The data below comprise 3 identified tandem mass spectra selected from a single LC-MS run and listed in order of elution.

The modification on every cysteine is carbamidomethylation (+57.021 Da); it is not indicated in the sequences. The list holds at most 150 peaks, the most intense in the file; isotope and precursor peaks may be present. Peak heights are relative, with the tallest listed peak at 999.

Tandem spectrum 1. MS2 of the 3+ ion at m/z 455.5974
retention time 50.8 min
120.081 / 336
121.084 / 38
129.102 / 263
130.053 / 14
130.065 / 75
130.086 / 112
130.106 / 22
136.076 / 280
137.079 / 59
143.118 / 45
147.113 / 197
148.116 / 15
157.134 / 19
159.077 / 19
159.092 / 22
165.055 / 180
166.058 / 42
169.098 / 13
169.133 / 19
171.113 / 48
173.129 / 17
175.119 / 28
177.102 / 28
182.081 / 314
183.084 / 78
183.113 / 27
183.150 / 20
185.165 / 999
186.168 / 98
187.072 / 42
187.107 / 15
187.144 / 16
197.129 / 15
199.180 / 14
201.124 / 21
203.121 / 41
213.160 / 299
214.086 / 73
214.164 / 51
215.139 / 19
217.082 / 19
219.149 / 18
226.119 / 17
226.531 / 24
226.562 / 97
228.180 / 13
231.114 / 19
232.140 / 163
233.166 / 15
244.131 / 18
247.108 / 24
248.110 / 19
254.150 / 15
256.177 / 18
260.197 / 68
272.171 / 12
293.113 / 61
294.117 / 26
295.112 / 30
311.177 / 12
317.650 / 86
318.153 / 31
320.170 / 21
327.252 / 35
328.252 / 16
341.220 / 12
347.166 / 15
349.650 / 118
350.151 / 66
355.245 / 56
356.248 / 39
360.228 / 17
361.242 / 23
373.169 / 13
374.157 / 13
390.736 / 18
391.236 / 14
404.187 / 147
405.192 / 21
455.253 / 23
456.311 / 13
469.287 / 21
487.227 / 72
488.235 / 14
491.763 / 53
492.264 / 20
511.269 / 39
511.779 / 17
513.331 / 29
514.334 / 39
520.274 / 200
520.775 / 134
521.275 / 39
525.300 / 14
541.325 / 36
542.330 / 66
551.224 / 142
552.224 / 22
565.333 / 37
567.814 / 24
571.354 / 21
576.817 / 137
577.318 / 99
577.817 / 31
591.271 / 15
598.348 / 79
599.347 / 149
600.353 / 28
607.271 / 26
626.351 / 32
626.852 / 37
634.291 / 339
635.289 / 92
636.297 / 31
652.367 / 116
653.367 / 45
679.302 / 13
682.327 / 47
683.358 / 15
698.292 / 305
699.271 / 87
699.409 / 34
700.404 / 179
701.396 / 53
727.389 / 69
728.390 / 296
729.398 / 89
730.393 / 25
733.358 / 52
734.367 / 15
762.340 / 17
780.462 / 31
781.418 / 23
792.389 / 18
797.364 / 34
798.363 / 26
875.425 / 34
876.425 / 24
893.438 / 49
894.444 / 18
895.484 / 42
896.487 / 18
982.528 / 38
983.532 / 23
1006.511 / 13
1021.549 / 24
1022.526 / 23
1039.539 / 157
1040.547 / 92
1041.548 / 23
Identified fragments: 147.113 [y1], 260.197 [y2], 361.242 [y3], 565.333 [y5], 652.367 [y6], 780.462 [y7], 390.736 [y7(2+)], 895.484 [y8], 982.528 [y9], 491.763 [y9(2+)], 1039.539 [y10], 520.274 [y10(2+)], 576.817 [y11(2+)], 626.351 [y12(2+)], 213.160 [b2], 129.102 [y1-H2O], 130.086 [y1-NH3], 511.269 [y10-H2O(2+)], 567.814 [y11-H2O(2+)], 185.165 [a2], 373.169 [internal-IGSD], 120.081 [Imm-F], 121.084 [Imm-F 13C], 148.116 [y1 13C], 186.168 [a2 13C], 214.164 [b2 13C], 391.236 [y7(2+) 13C], 492.264 [y9(2+) 13C], 520.775 [y10(2+) 13C], 521.275 [y10(2+) 13C2], 577.318 [y11(2+) 13C], 577.817 [y11(2+) 13C2], 626.852 [y12(2+) 13C], 653.367 [y6 13C], 896.487 [y8 13C], 983.532 [y9 13C], 1040.547 [y10 13C], 1041.548 [y10 13C2]
Ranked matches:
* IVIGSDKSGFTLK, probability 99%
Mods: none | Formula: C62H105N15O19 | Explained intensity: 41% | Source protein: Sugar-phosphate isomerase, RpiB/LacA/LacB family (Ferpe_1229, H9UCS4) | Taxon: Fervidobacterium pennivorans | Precursor neutral mass: 1363.770 Da
Another precursor seems to contribute: LVFM[Oxidation]GDGR [z=2] - 175.119 [y1], 232.140 [y2], 347.166 [y3], 360.228 [b3], 404.187 [y4], 551.224 [y5], 698.292 [y6], 797.364 [y7]

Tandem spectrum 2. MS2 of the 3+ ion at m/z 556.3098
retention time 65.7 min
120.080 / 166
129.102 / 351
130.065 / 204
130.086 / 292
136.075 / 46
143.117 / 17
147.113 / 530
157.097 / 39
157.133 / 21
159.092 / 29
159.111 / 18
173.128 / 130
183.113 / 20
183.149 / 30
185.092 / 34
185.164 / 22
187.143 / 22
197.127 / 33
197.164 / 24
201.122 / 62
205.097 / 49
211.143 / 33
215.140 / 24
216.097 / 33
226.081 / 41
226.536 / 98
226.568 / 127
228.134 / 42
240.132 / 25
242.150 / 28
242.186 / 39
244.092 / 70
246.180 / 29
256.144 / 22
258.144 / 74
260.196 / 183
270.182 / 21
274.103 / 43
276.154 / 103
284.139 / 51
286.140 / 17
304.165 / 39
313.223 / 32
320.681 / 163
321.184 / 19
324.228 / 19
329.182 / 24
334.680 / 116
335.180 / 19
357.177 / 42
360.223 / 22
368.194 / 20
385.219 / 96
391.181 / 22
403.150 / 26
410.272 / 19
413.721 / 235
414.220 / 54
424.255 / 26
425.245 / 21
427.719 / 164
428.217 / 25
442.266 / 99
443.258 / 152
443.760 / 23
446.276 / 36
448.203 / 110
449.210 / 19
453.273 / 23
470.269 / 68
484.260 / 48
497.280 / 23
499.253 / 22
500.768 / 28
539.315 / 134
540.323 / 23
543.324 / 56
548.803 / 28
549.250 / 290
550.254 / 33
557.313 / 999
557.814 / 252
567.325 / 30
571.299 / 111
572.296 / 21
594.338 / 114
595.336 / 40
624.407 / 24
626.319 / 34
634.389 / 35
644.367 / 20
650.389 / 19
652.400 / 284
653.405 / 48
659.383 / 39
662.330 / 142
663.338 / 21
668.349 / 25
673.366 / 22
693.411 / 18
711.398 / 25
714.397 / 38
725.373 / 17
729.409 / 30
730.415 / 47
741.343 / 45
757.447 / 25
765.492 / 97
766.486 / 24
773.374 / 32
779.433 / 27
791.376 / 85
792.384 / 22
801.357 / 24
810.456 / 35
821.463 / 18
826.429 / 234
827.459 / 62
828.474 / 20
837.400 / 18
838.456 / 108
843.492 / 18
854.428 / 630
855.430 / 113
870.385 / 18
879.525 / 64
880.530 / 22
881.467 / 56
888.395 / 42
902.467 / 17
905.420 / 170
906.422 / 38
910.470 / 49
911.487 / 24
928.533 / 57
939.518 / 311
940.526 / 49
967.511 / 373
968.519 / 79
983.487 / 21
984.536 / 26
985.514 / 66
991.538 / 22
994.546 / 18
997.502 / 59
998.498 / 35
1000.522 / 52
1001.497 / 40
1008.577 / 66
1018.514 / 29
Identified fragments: 147.113 [y1], 246.180 [y2], 360.223 [y3], 497.280 [y4], 594.338 [y5], 881.467 [y8], 994.546 [y9], 205.097 [b2], 304.165 [b3], 673.366 [b6], 129.102 [y1-H2O], 130.086 [y1-NH3], 120.080 [Imm-F], 595.336 [y5 13C]
Ranked matches:
* FGVIQQLGMVPHNVK, probability 95%
Mods: none | Formula: C76H123N21O19S | Explained intensity: 15% | Source protein: Metal-dependent phosphoesterase, PHP family (Ferpe_1007, H9UC73) | Taxon: Fervidobacterium pennivorans | Precursor neutral mass: 1665.908 Da
Another precursor seems to contribute: KAIEPLLNELTGDEK [z=3] - 276.154 [y2], 313.223 [b3], 391.181 [y3], 442.266 [b4], 448.203 [y4], 539.315 [b5], 549.250 [y5], 652.400 [b6], 662.330 [y6], 791.376 [y7], 879.525 [b8], 905.420 [y8], 1008.577 [b9]

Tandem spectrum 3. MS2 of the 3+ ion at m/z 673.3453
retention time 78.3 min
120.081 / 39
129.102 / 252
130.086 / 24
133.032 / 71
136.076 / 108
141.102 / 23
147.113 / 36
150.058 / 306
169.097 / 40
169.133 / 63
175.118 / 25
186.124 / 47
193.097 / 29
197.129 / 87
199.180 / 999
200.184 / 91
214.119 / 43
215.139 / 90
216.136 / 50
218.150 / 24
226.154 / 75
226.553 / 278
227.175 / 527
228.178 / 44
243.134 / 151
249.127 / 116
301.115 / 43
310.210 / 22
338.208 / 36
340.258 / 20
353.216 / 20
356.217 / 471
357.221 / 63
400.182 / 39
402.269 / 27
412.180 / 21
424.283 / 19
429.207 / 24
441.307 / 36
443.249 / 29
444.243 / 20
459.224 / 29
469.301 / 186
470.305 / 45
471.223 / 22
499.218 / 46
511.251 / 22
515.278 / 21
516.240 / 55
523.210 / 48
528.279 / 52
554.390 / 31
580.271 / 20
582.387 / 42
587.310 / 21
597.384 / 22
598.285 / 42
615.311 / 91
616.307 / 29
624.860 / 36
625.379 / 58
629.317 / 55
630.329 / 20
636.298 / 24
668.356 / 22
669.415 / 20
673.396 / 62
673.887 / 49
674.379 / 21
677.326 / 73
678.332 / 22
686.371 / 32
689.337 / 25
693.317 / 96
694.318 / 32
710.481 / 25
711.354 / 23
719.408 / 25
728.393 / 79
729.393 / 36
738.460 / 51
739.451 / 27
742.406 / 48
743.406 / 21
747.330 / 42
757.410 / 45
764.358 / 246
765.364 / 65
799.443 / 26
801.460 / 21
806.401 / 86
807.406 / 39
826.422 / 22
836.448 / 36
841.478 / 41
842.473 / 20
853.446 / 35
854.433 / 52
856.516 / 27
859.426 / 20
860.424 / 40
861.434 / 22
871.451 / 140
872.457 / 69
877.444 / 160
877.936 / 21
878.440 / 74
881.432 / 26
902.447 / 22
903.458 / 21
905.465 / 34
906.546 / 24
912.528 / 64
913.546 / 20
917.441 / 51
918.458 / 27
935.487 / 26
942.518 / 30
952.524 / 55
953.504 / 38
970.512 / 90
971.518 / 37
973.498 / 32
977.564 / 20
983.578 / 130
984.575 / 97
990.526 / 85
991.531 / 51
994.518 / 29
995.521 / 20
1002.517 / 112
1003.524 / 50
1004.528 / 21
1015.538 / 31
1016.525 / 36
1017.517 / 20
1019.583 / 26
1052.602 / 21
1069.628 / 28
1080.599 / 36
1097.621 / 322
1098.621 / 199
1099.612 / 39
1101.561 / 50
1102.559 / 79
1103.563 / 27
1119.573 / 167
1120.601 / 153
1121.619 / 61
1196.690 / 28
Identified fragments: 175.118 [y1], 523.210 [y4], 636.298 [y5], 693.317 [y6], 806.401 [y7], 905.465 [y8], 1002.517 [y9], 689.337 [b6], 917.441 [b8], 459.224 [b8(2+)], 1016.525 [b9], 853.446 [b8-CH4SO], 694.318 [y6 13C], 807.406 [y7 13C], 1003.524 [y9 13C], 1004.528 [y9 13C2]
Ranked matches:
* M[Oxidation]KLGNELDVPVIGLGCMR, probability 90%
Mods: oxidation on M1 | Formula: C85H148N24O26S3 | Explained intensity: 7% | Source protein: Oxidoreductase (Ferpe_1732, H9UE42) | Taxon: Fervidobacterium pennivorans | Precursor neutral mass: 2017.014 Da

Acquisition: The biological material was derived from Fervidobacterium pennivorans DSM 9078. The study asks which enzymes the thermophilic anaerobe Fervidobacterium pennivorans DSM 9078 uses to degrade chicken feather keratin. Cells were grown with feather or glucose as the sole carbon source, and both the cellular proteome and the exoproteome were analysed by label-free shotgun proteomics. Recorded for this sample: strain: DSM 9078; genome: CP003260. The digest was prepared with trypsin. Recorded on Orbitrap Exploris 480.